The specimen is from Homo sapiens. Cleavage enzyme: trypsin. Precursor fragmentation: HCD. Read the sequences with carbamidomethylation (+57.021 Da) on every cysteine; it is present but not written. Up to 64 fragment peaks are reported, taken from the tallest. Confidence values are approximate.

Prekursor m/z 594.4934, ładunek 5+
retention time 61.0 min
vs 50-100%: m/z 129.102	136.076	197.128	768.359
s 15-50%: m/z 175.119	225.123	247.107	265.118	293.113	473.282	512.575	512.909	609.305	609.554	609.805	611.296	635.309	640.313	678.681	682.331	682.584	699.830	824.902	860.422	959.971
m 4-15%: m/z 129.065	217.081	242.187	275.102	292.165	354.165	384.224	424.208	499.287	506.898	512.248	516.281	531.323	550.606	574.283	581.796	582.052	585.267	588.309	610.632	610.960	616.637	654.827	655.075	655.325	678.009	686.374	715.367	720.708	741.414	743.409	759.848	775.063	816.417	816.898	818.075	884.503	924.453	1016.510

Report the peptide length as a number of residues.
Length: 24 residues.

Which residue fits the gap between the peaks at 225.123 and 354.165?
The two peaks differ by 129.042; this matches glutamate (E), residue mass 129.043.

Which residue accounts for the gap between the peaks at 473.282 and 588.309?
Difference 115.027, in line with aspartate (D) (residue mass 115.027).

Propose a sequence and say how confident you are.
#1 [Gln->pyro-Glu]-QIEYEYKLAQALHEMREQHDAQVR - secure, 99%

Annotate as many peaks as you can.
136.076  Imm-Y
175.119  y1+
197.128  a2+
225.123  b2+
242.187  internal KL
265.118  internal EY-CO
275.102  internal EY-H2O
292.165  internal YK
293.113  internal EY
354.165  b3+
384.224  internal LAQA
473.282  y4+
512.575  y12+++
512.909  y12+++ isotope
588.309  y5+
610.960  b15+++
611.296  b15+++ isotope
616.637  y15+++
635.309  y10++
640.313  y16+++
678.009  y17+++
699.830  y11++
720.708  y18+++
759.848  y12-NH3++
768.359  y12++
775.063  y19+++
818.075  y20+++
824.902  y13++
860.422  y14++
924.453  y15++
959.971  y16++
1016.510  y17++

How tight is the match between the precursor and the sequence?
The deviation from the calculated m/z of 594.4932 is +0.3 ppm.